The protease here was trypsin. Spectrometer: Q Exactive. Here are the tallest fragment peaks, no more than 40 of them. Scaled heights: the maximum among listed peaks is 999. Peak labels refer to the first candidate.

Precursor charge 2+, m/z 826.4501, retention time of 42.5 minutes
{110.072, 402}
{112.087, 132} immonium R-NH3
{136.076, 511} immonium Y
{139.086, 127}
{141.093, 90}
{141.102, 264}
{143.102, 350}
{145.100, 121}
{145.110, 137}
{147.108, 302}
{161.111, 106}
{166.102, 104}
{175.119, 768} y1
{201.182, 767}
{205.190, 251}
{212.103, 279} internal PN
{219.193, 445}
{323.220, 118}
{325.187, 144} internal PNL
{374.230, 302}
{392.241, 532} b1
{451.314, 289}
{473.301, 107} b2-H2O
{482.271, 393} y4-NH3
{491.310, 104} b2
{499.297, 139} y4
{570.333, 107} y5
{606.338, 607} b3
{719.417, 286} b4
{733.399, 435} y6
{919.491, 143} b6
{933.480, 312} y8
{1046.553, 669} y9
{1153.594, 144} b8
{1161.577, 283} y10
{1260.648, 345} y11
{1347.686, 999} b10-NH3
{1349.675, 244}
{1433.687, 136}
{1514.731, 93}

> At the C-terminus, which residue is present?
Arginine, written R.

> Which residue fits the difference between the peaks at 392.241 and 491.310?
Between the peaks lies a gap of 99.069, matching valine (V), for which the residue mass is 99.068.

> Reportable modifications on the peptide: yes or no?
Yes. To be listed: an iTRAQ 8-plex tag on the N-terminus.

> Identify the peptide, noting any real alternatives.
* [+304.2054]-SVDLAEYAPNLR (confident)

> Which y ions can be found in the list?
y1, y4, y5, y6, y8, y9, y10 and y11.